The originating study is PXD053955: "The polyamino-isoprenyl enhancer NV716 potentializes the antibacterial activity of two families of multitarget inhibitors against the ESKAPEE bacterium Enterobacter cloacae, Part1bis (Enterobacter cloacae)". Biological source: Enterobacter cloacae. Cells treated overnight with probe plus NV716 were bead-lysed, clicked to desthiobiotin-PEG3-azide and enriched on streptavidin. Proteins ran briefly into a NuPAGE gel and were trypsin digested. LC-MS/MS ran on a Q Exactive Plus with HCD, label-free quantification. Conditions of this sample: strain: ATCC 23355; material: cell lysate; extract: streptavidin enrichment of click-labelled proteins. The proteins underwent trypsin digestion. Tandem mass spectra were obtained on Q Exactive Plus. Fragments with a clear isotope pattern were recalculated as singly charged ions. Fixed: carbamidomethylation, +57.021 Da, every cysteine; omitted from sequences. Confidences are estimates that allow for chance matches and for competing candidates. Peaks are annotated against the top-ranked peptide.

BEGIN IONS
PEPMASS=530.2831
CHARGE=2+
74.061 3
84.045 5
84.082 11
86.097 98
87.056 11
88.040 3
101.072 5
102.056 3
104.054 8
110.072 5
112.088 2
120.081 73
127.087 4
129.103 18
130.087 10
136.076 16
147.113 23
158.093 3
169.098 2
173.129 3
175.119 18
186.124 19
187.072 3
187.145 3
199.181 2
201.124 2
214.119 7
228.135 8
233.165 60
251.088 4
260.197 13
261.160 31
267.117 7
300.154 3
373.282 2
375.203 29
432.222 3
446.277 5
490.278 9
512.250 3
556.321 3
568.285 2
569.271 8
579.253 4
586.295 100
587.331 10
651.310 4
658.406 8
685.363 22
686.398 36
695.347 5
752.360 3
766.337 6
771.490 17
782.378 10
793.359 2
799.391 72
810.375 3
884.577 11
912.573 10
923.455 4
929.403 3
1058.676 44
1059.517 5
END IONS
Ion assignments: 175.119 -> y1 +R | 432.222 -> y4 +GAE | 586.295 -> y6 +GP | 261.160 -> b2 +FL | 375.203 -> b3 +N | 685.363 -> b7 | 158.093 -> y1-NH3 | 512.250 -> y5-NH3 | 568.285 -> y6-H2O | 569.271 -> y6-NH3 | 782.378 -> y8-NH3 | 233.165 -> a2 | 186.124 -> internal NV-CO | 214.119 -> internal NV | 228.135 -> internal LN | 84.045 -> imm(E-H2O) | 86.097 -> imm(L/I) | 87.056 -> imm(N) | 102.056 -> imm(E) | 112.088 -> imm(R-NH3) | 120.081 -> imm(F)
Match: FLNVGPGAER
Posterior probability: 99%
PTMs: none
Calculated mass: 1058.5509 Da
Precursor mass error: +0.7 ppm
Intensity explained: 55%
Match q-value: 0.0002
Protein match: Flagellar brake protein YcgR (ycgR, A0A3R8ZD83)
Position in protein: 213-222
Protein's organism: Enterobacter cloacae
Observed mass: 1058.552 Da
Residues the ladder does not order: F1-L2, G5-P6, A8-E9